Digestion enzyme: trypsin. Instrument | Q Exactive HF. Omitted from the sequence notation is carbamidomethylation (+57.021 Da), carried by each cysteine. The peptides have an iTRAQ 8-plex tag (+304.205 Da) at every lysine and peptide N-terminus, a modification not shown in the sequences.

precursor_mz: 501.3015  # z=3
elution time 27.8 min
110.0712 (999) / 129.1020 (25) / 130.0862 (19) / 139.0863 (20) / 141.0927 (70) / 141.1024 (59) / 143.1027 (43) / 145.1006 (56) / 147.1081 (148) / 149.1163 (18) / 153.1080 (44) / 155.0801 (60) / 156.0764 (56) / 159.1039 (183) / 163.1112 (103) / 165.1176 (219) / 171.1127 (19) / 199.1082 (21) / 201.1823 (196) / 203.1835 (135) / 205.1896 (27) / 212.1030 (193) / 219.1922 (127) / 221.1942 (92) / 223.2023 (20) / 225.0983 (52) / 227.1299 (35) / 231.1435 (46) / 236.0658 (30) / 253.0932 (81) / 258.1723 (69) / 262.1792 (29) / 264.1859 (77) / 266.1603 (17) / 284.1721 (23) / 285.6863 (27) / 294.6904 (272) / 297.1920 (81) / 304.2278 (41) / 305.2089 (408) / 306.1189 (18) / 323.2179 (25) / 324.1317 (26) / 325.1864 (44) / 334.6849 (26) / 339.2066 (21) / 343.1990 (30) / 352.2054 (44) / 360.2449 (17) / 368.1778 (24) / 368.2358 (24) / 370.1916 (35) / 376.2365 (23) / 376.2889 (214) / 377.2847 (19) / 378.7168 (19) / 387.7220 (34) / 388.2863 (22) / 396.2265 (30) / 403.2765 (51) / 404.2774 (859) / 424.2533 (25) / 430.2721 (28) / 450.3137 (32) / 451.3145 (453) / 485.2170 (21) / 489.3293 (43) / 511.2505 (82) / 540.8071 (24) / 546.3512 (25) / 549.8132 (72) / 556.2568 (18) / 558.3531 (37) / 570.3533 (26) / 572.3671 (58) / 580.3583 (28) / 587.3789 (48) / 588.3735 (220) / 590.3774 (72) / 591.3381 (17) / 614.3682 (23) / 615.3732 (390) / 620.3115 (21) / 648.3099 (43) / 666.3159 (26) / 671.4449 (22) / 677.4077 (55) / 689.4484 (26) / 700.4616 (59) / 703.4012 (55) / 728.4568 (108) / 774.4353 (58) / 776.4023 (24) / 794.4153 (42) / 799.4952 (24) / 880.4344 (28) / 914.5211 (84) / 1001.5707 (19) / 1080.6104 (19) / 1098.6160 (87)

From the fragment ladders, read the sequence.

From precursor m/z 501.3015 and charge 3+, the neutral mass comes to 1500.883 Da.

y series, C-terminal end first, starting from the mass of water plus a proton (19.018):
y1 451.3145: +432.2967 = K(+304.21)
y2 588.3735: +137.0590 = H
y3 703.4012: +115.0277 = D
y4 774.4353: +71.0341 = A
y? 1001.5707: +227.1354 = a gap (could be A + R, or L/I + N, or Q + V, in either order)
y? 1098.6160: +97.0453 = P
Intact peptide (MH+) less the final y ion: 403.27 = V with the terminal +304.21

Reading the b ions from the N-terminus, with a proton (1.007) as the start:
b1 404.2774: +403.2701 = V with the terminal +304.21
b3 558.3531: +154.0757 = a gap (could be G + P, in either order)
b4 615.3732: +57.0201 = G
b5 728.4568: +113.0836 = L/I
b6 799.4952: +71.0384 = A
b7 914.5211: +115.0259 = D
Subtracting water and the last b ion from MH+: 569.36 = a gap (could be H + K(+304.21), in either order)

From b 558.3531, y 1001.5707 and the neutral mass: 57.03 = G

With a calculated mass of 1500.887 Da, VPGGLADHK is the matched peptide. The masses do not tell L from I, so that choice is not read from the ladders.

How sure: 0.99
Peak identities: 110.0712 -> immonium H, 155.0801 -> int(PG), 171.1127 -> int(GL), 212.1030 -> int(PGG), 225.0983 -> int(DH-28), 253.0932 -> int(DH), 294.6904 -> y2^2, 305.2089 -> cleaved tag, 325.1864 -> int(PGGL), 343.1990 -> y3-18^2, 352.2054 -> y3^2, 378.7168 -> y4-18^2, 387.7220 -> y4^2, 404.2774 -> b1, 451.3145 -> y1, 511.2505 -> int(PGGLAD), 540.8071 -> y8-18^2, 549.8132 -> y8^2, 558.3531 -> b3, 587.3789 -> a4, 588.3735 -> y2, 615.3732 -> b4, 700.4616 -> a5, 703.4012 -> y3, 728.4568 -> b5, 774.4353 -> y4, 799.4952 -> b6, 914.5211 -> b7, 1001.5707 -> y7, 1080.6104 -> y8-18, 1098.6160 -> y8